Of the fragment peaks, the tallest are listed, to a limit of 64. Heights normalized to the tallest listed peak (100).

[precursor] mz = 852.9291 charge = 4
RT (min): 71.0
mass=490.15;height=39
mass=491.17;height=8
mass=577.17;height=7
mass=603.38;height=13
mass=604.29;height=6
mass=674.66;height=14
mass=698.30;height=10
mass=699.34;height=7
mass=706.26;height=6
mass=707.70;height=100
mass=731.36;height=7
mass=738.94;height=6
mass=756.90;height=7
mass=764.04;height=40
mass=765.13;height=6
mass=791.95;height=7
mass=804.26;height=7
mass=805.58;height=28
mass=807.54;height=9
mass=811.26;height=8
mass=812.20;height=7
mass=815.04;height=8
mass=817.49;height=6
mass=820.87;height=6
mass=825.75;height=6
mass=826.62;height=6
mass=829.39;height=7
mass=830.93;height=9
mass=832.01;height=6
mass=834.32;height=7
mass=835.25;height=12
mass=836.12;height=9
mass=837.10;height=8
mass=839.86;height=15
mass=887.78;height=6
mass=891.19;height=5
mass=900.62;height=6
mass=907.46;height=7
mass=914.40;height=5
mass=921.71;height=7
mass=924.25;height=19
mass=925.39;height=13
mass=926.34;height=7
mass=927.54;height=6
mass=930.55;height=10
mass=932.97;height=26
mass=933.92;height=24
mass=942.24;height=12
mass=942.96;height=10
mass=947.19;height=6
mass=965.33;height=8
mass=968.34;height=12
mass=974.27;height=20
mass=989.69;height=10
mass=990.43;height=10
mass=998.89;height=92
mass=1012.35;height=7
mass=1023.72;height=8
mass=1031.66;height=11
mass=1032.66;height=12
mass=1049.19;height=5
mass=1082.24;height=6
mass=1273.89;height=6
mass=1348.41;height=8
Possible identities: {"(tmt)-VETGTSSQNDVDM(ox)SWIPQETLNQINK(tmt)": "90%"}
Modified residues: a TMT 6/10/11-plex tag on the N-terminus, oxidation on M13 and a TMT 6/10/11-plex tag on K26; Molecular formula: C139[13C]8H236N36[15N]2O52S; Precursor mass error: -1.4 ppm; Matched intensity: 52%; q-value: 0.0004; Neutral mass: 3407.687 Da
Annotation:
ion	m/z
y10++	707.70
b16++	998.89
y11++	764.04
y2	490.15
b13++	805.58
b15-H2O++	932.97
y14++	974.27
b14-H2O++	839.86
y3	603.38
b15++	942.24
y15++	1031.66
b16-H2O++	989.69
y2 13C	491.17
y4	731.36
y3 13C	604.29
y13++	900.62

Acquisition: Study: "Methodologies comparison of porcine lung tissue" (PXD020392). Origin (species): Sus scrofa domesticus. Conditions of this sample: material: lung tissue; tmt mix: control and hydrogen sulfide inhalation lung samples; fraction: fraction 4. Peptides were generated by digestion with trypsin. The instrument was Orbitrap Fusion Lumos, and the fragmentation method was CID. MS2 resolution: low (0.5 m/z tolerance).